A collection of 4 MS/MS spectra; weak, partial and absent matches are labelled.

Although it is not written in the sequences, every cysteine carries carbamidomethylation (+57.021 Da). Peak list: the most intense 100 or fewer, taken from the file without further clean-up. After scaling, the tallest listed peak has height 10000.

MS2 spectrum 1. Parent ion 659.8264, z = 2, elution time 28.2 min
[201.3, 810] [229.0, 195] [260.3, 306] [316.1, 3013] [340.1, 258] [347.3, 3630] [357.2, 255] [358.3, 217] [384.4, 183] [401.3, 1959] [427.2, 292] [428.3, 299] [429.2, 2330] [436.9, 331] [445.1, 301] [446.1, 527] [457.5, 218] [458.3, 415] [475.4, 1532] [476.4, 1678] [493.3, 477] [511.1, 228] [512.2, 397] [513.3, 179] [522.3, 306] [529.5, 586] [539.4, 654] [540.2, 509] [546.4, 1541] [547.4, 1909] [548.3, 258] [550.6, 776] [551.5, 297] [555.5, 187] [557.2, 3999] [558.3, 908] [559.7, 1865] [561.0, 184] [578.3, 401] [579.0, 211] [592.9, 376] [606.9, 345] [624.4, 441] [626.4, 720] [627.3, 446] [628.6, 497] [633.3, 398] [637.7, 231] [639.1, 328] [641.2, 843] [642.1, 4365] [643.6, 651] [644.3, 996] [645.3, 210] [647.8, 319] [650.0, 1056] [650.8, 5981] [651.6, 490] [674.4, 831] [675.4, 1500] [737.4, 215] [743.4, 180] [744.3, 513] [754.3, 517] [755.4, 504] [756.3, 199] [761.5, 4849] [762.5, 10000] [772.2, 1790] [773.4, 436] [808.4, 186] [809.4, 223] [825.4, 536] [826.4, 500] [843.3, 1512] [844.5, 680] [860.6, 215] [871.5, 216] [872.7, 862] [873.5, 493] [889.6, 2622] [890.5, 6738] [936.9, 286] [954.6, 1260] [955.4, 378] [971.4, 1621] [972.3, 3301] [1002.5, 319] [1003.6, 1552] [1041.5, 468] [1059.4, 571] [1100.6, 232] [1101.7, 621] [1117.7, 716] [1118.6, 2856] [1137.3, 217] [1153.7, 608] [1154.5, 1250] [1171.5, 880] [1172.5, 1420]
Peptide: AEDLQSQAQ[Deamidated]SLK
Estimated probability: 75%
Alternatives: AEDLQSQ[Deamidated]AQSLK (prob. 20%)
Peak labels (first sequence):
- 201.3: b2
- 260.3: y2
- 316.1: b3
- 347.3: y3
- 401.3: a4
- 429.2: b4
- 458.3: y4-H2O
- 476.4: y4
- 547.4: y5
- 548.3: y5 M+1
- 557.2: b5
- 558.3: b5 M+1
- 559.7: y10^2
- 626.4: b6-H2O
- 644.3: b6
- 645.3: b6 M+1
- 650.8: prec-H2O^2
- 675.4: y6
- 754.3: b7-H2O
- 762.5: y7
- 772.2: b7
- 773.4: b7 M+1
- 825.4: b8-H2O
- 843.3: b8
- 844.5: b8 M+1
- 890.5: y8
- 954.6: b9-H2O
- 972.3: b9
- 1003.6: y9
- 1041.5: b10-H2O
- 1059.4: b10
- 1100.6: y10-H2O
- 1118.6: y10
- 1154.5: b11-H2O
- 1172.5: b11

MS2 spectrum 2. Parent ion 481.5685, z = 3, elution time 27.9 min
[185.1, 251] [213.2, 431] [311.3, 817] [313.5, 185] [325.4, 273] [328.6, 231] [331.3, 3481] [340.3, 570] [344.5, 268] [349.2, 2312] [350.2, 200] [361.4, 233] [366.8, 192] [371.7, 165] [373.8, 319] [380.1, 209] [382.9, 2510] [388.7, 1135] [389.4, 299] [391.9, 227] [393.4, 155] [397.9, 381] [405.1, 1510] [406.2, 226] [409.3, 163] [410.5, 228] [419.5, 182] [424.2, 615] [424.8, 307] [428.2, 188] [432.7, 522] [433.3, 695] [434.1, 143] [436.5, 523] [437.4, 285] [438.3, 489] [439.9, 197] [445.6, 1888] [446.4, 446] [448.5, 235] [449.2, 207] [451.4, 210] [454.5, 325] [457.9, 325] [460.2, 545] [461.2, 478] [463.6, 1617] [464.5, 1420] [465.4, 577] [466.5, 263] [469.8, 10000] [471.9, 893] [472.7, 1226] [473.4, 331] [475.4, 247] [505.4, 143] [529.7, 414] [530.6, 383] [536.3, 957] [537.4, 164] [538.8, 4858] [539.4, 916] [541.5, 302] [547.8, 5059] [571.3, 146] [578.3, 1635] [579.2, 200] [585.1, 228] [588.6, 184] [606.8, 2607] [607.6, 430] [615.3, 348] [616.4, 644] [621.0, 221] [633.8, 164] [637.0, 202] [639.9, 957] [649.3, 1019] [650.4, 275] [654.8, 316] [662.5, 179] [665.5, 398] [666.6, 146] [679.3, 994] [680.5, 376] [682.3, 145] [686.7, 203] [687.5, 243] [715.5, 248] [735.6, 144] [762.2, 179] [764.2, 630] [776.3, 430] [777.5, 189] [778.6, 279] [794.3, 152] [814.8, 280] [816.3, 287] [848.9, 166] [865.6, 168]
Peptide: VIHADLDTNDW[Oxidation]K
Estimated probability: 75%
Alternatives: other (prob. 25%)
Peak labels:
- 213.2: b2
- 331.3: y2-H2O
- 349.2: y2
- 382.9: b7^2
- 388.7: y6-H2O^2
- 536.3: b5
- 537.4: b5 M+1
- 578.3: y4
- 579.2: y4 M+1
- 606.8: y10-H2O^2
- 639.9: b11-H2O^2
- 649.3: b6 or b11^2
- 679.3: y5

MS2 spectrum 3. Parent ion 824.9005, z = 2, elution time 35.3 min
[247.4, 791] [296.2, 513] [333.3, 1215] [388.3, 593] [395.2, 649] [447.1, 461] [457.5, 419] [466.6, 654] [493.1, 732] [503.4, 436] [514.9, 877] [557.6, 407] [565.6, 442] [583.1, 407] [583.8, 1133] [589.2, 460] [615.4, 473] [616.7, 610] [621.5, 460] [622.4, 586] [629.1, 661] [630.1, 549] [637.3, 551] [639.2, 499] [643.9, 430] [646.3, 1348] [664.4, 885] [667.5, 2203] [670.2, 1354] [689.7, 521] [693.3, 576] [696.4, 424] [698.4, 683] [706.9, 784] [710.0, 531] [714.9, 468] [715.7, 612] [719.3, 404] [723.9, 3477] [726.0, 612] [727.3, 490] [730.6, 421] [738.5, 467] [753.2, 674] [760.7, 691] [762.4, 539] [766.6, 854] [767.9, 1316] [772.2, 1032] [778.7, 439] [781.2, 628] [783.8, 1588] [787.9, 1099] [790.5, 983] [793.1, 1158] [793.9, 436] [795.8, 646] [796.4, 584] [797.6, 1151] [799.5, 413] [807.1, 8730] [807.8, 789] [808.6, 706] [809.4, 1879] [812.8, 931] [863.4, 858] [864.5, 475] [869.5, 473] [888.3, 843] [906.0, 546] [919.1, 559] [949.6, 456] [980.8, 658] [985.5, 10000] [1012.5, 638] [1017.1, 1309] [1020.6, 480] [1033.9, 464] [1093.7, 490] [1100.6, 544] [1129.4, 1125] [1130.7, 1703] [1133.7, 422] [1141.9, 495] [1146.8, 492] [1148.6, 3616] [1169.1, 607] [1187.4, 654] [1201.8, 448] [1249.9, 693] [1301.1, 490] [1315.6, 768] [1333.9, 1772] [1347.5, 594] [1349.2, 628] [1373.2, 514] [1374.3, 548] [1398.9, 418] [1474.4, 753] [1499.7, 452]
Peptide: N[Deamidated]SIGQYPTGNINVDR
Estimated probability: 85%
Alternatives: NSIGQ[Deamidated]YPTGNINVDR (prob. 5%)
Peak labels (first sequence):
- 503.4: y4
- 646.3: b6-H2O
- 664.4: b6
- 667.5: y12^2
- 723.9: y13^2
- 730.6: y6
- 888.3: y8
- 985.5: y9
- 1130.7: y10-H2O
- 1146.8: b11
- 1148.6: y10
- 1315.6: y12-H2O
- 1333.9: y12

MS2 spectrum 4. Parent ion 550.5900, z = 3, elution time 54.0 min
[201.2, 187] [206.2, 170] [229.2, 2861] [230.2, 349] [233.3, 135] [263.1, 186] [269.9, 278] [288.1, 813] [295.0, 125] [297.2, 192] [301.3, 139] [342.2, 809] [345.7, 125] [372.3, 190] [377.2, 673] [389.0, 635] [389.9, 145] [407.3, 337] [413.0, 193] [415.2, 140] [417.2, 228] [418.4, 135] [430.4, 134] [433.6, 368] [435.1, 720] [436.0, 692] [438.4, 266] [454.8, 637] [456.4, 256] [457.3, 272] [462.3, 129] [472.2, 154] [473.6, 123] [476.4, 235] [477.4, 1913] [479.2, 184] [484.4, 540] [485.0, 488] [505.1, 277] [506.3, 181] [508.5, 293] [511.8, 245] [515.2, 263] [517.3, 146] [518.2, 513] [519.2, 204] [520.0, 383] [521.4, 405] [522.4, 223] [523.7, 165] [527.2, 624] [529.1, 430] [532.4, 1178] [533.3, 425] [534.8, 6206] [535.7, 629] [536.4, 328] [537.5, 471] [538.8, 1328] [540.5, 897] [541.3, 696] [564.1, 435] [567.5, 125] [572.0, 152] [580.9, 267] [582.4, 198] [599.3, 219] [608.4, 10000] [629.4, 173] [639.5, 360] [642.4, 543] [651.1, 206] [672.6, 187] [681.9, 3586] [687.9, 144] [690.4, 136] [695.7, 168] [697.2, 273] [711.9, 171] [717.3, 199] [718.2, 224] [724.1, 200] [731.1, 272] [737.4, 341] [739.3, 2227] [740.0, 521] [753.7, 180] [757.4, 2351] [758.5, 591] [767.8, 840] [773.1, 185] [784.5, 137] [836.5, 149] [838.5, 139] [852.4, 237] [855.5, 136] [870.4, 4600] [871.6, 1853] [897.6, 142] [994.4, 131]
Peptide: N[Deamidated]GDFFN[Deamidated]SLNVDHIR
Estimated probability: 99%
Peak labels:
- 288.1: y2 or b3
- 417.2: b4-H2O
- 435.1: b4
- 477.4: y8^2
- 534.8: y9^2
- 540.5: y4
- 564.1: b5-H2O
- 608.4: y10^2
- 681.9: b12^2 or y11^2
- 697.2: b6
- 739.3: y12^2
- 767.8: y13^2

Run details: This one is from Verticillium longisporum. Sample details: strain: Vl43; material: culture supernatant (exoproteome); medium: simulated xylem medium; time: 4 days in test medium after 4 days pre-culture. The protease used was trypsin. Fragmentation by CID; spectra measured on LTQ Orbitrap Velos. MS2 resolution: low (0.5 m/z tolerance).